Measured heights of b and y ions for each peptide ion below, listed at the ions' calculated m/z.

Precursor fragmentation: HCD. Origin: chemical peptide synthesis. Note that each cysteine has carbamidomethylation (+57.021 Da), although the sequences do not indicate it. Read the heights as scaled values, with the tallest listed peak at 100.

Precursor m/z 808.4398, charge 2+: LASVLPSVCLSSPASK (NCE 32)
pic 1132.567 / 100 (y11)
pic 566.787 / 20 (y11++)
pic 371.229 / 19 (b4)
pic 272.160 / 17 (b3)
pic 1035.514 / 16 (y10)
pic 185.128 / 15 (b2)
pic 576.299 / 13 (y6)
pic 1245.651 / 13 (y12)
pic 402.235 / 12 (y4)
pic 849.413 / 12 (y8)
pic 147.113 / 11 (y1)
pic 948.482 / 7 (y9)
pic 489.267 / 7 (y5)
pic 623.329 / 7 (y12++)
pic 689.383 / 4 (y7)
pic 1431.751 / 4 (y14)
pic 234.145 / 3 (y2)

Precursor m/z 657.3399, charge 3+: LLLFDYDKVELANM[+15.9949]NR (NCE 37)
pic 227.175 / 100 (b2)
pic 863.404 / 39 (y7)
pic 621.277 / 32 (y5)
pic 734.361 / 21 (y6)
pic 962.472 / 20 (y8)
pic 550.240 / 16 (y4)
pic 175.119 / 10 (y1)
pic 289.162 / 8 (y2)
pic 340.259 / 8 (b3)
pic 545.787 / 7 (y9++)
pic 815.880 / 6 (y13++)
pic 1090.567 / 5 (y9)
pic 742.346 / 5 (y12++)
pic 1205.594 / 5 (y10)
pic 872.422 / 4 (y14++)
pic 436.197 / 4 (y3)
pic 684.832 / 4 (y11++)
pic 841.429 / 3 (b14++)
pic 1483.685 / 1 (y12)
pic 880.445 / 1 (b7)
pic 1368.658 / 1 (y11)
pic 1008.540 / 1 (b8)
pic 1236.651 / 1 (b10)
pic 928.964 / 1 (y15++)
pic 602.355 / 1 (b5)
pic 1107.609 / 1 (b9)
pic 487.328 / 1 (b4)
pic 311.142 / 1 (y5++)
pic 275.624 / 1 (y4++)

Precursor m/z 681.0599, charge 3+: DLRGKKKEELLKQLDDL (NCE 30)
pic 599.351 / 100 (b10++)
pic 655.893 / 45 (b11++)
pic 132.102 / 35 (y1)
pic 247.129 / 34 (y2)
pic 672.374 / 33 (y11++)
pic 840.512 / 31 (b14++)
pic 898.025 / 25 (b15++)
pic 783.970 / 23 (b13++)
pic 478.288 / 19 (b8++)
pic 719.941 / 18 (b12++)
pic 698.431 / 18 (b6)
pic 413.767 / 17 (b7++)
pic 542.809 / 17 (b9++)
pic 229.118 / 16 (b2)
pic 731.393 / 14 (y6)
pic 955.539 / 13 (b16++)
pic 844.477 / 10 (y7)
pic 475.240 / 6 (y4)
pic 603.298 / 6 (y5)
pic 385.219 / 6 (b3)

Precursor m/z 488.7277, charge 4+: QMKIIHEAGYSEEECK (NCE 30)
pic 565.229 / 100 (y4)
pic 307.143 / 75 (y2)
pic 504.768 / 40 (b9++)
pic 436.186 / 36 (y3)
pic 147.113 / 35 (y1)
pic 694.271 / 31 (y5)
pic 586.300 / 13 (b10++)
pic 476.258 / 10 (b8++)
pic 781.303 / 10 (y6)
pic 629.816 / 9 (b11++)
pic 260.106 / 7 (b2)
pic 440.739 / 6 (b7++)
pic 501.285 / 5 (b4)
pic 1008.530 / 4 (b9)
pic 376.218 / 3 (b6++)
pic 251.148 / 2 (b6+++)
pic 283.118 / 2 (y4++)

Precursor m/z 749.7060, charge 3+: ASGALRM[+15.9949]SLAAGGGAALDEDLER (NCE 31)
pic 960.463 / 100 (y8)
pic 889.426 / 97 (y7)
pic 776.342 / 96 (y6)
pic 1202.565 / 43 (y12)
pic 661.315 / 38 (y5)
pic 974.509 / 36 (b10)
pic 1088.522 / 26 (y10)
pic 1088.537 / 26 (y22++)
pic 903.472 / 26 (b9)
pic 1145.543 / 26 (y11)
pic 1031.500 / 25 (y9)
pic 608.809 / 25 (b14++)
pic 175.119 / 24 (y1)
pic 417.246 / 23 (y3)
pic 1045.546 / 22 (b11)
pic 580.298 / 21 (b13++)
pic 487.758 / 20 (b10++)
pic 644.327 / 16 (b15++)
pic 452.239 / 16 (b9++)
pic 532.273 / 16 (y4)
pic 1273.602 / 16 (y13)
pic 1287.647 / 11 (b15)
pic 523.277 / 10 (b11++)
pic 395.697 / 10 (b8++)
pic 790.388 / 10 (b8)
pic 159.076 / 9 (b2)
pic 304.162 / 8 (y2)
pic 216.098 / 7 (b3)

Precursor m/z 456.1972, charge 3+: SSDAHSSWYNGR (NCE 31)
pic 869.390 / 100 (y7)
pic 509.247 / 81 (y4)
pic 346.183 / 72 (y3)
pic 782.358 / 48 (y6)
pic 503.728 / 38 (y8++)
pic 695.326 / 32 (y5)
pic 640.276 / 27 (y11++)
pic 175.071 / 21 (b2)
pic 596.760 / 20 (y10++)
pic 175.119 / 18 (y1)
pic 498.194 / 17 (b5)
pic 539.247 / 15 (y9++)
pic 232.140 / 14 (y2)
pic 672.258 / 10 (b7)
pic 585.226 / 8 (b6)
pic 1006.449 / 7 (y8)
pic 858.338 / 4 (b8)
pic 255.127 / 2 (y4++)
pic 290.098 / 1 (b3)

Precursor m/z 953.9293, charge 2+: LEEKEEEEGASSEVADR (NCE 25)
pic 832.866 / 100 (y15++)
pic 891.417 / 77 (y9)
pic 768.345 / 52 (y14++)
pic 1407.587 / 50 (y13)
pic 1020.459 / 48 (y10)
pic 1278.544 / 42 (y12)
pic 763.358 / 41 (y7)
pic 1149.502 / 38 (y11)
pic 175.119 / 34 (y1)
pic 1016.442 / 33 (b8)
pic 887.399 / 31 (b7)
pic 629.314 / 30 (b5)
pic 758.357 / 29 (b6)
pic 361.183 / 23 (y3)
pic 372.177 / 20 (b3)
pic 500.271 / 20 (b4)
pic 460.251 / 20 (y4)
pic 1144.500 / 19 (b10)
pic 1732.740 / 16 (b16)
pic 243.134 / 15 (b2)
pic 897.387 / 14 (y16++)
pic 834.395 / 13 (y8)
pic 676.326 / 11 (y6)
pic 1546.676 / 10 (b14)
pic 290.146 / 8 (y2)
pic 589.294 / 7 (y5)
pic 1231.532 / 7 (b11)
pic 1447.607 / 6 (b13)
pic 1073.463 / 4 (b9)
pic 1535.682 / 4 (y14)
pic 1617.713 / 4 (b15)
pic 1318.564 / 2 (b12)

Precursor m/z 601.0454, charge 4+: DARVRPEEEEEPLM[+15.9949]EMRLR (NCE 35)
pic 670.807 / 100 (b11++)
pic 288.176 / 89 (y4++)
pic 175.119 / 59 (y1)
pic 606.286 / 46 (b10++)
pic 531.283 / 32 (y8++)
pic 541.765 / 21 (b9++)
pic 299.675 / 18 (b5++)
pic 775.876 / 12 (b13++)
pic 412.722 / 12 (b7++)
pic 477.244 / 10 (b8++)
pic 660.326 / 10 (y10++)
pic 719.334 / 9 (b12++)
pic 187.071 / 9 (b2)
pic 352.697 / 8 (y5++)
pic 704.387 / 7 (y5)
pic 343.172 / 7 (b3)
pic 687.003 / 7 (y16+++)
pic 595.805 / 7 (y9++)
pic 288.203 / 6 (y2)
pic 724.847 / 5 (y11++)
pic 653.980 / 5 (y15+++)
pic 705.326 / 5 (b17+++)
pic 789.369 / 4 (y12++)
pic 442.241 / 4 (b4)
pic 354.525 / 4 (y8+++)
pic 426.215 / 3 (y6++)
pic 902.416 / 3 (y14++)
pic 575.345 / 2 (y4)
pic 598.342 / 2 (b5)
pic 482.757 / 2 (y7++)
pic 348.201 / 2 (b6++)
pic 222.656 / 2 (y3++)
pic 447.541 / 1 (b11+++)
pic 444.304 / 1 (y3)

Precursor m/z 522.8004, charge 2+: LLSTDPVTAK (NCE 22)
pic 818.425 / 100 (y8)
pic 227.175 / 61 (b2)
pic 515.319 / 12 (y5)
pic 731.393 / 9 (y7)
pic 314.207 / 6 (b3)
pic 931.509 / 6 (y9)
pic 630.346 / 5 (y6)
pic 466.258 / 5 (y9++)
pic 409.716 / 4 (y8++)
pic 530.282 / 3 (b5)
pic 319.198 / 2 (y3)
pic 218.150 / 1 (y2)
pic 147.113 / 1 (y1)
pic 726.403 / 1 (b7)
pic 415.255 / 1 (b4)
pic 827.451 / 1 (b8)
pic 898.488 / 1 (b9)
pic 418.266 / 1 (y4)
pic 366.200 / 1 (y7++)
pic 315.676 / 1 (y6++)

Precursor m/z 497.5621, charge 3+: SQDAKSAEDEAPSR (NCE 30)
pic 359.204 / 100 (y3)
pic 638.294 / 91 (y12++)
pic 430.241 / 58 (y4)
pic 216.098 / 52 (b2)
pic 545.262 / 33 (y10++)
pic 961.422 / 28 (y9)
pic 803.353 / 25 (y7)
pic 559.283 / 25 (y5)
pic 674.310 / 24 (y6)
pic 580.781 / 20 (y11++)
pic 874.390 / 18 (y8)
pic 180.106 / 16 (y3++)
pic 617.289 / 16 (b6)
pic 331.125 / 15 (b3)

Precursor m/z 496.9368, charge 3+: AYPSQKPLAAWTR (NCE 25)
pic 627.851 / 100 (y11++)
pic 814.457 / 20 (y7)
pic 579.325 / 15 (y10++)
pic 235.108 / 11 (b2)
pic 533.283 / 5 (y4)
pic 604.320 / 4 (y5)
pic 462.246 / 4 (y3)
pic 942.552 / 3 (y8)
pic 535.809 / 2 (y9++)
pic 407.732 / 2 (y7++)
pic 471.780 / 1 (y8++)
pic 717.404 / 1 (y6)
pic 276.167 / 1 (y2)